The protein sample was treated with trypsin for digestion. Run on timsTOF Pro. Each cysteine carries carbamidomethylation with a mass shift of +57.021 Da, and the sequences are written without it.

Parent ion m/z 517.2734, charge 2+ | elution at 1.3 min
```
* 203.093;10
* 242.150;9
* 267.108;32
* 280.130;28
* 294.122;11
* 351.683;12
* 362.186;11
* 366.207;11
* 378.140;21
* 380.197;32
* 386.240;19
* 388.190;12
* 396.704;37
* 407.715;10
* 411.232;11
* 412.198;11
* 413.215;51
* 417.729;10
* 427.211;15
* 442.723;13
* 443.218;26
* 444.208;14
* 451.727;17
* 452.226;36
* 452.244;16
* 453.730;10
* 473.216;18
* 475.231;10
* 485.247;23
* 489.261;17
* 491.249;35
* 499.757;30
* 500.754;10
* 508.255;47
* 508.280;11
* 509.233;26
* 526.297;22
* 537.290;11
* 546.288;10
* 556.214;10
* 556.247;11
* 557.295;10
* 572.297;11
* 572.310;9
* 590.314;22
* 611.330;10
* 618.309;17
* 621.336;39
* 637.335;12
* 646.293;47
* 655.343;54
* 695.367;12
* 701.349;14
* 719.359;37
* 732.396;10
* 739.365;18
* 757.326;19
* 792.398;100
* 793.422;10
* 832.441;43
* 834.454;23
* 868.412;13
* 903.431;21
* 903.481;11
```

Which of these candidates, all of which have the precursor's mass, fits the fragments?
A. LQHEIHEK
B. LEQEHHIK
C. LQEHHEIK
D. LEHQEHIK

A (LQHEIHEK). Series b and y, matched ions: 8 for A, 0 for B, 5 for C and 3 for D.

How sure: probable
Interpreted peaks: y6 (792.398), y5 (655.343), y3 (413.215), b4 (508.255), b5 (621.336), y6 2+ (396.704), y7-NH3 2+ (452.226), internal EIHE (509.233), y4 (526.297), y7-NH3 (903.431), y7-H2O 2+ (451.727), y5-H2O (637.335), y6-NH3 2+ (388.190), b3-NH3 (362.186), b2 (242.150)